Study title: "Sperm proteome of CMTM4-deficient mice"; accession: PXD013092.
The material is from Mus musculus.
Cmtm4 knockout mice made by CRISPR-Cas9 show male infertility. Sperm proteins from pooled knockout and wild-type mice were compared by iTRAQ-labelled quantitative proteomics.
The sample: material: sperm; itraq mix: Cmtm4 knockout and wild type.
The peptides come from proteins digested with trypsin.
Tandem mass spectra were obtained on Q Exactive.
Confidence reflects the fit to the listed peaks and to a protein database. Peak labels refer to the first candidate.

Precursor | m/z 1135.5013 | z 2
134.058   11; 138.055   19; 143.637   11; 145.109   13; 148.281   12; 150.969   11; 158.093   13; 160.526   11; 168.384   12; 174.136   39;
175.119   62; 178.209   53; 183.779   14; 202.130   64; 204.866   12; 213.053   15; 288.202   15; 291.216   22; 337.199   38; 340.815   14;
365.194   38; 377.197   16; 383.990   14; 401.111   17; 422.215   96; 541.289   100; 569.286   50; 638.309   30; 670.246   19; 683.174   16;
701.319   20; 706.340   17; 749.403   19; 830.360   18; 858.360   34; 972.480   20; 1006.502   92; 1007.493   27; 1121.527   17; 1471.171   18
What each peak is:
| m/z | ion |
|---|---|
| 175.119 | y1 +R |
| 377.197 | y3 +AM |
| 749.403 | y7 |
| 1006.502 | y9 +QE |
| 1121.527 | y10 +D |
| 202.130 | b1 +(itraq4)-G |
| 365.194 | b2 +Y |
| 422.215 | b3 +G |
| 569.286 | b4 +F |
| 858.360 | b6 +C(cam)E |
| 158.093 | y1-17 |
| 174.136 | a1 |
| 337.199 | a2 |
| 541.289 | a4 |
| 830.360 | a6 |
| 145.109 | cleaved tag |
Proposed peptide: (itraq4)-GYGFC(cam)EYQDQETALSAMR [confident, 99%]
Mods: an iTRAQ 4-plex tag on the N-terminus and carbamidomethylation on C5 | Formula: C94[13C]3H144N25[15N]O33S2 | Share of listed intensity explained: 62% | Bond coverage: 10 of 17 | Neutral mass: 2268.988 Da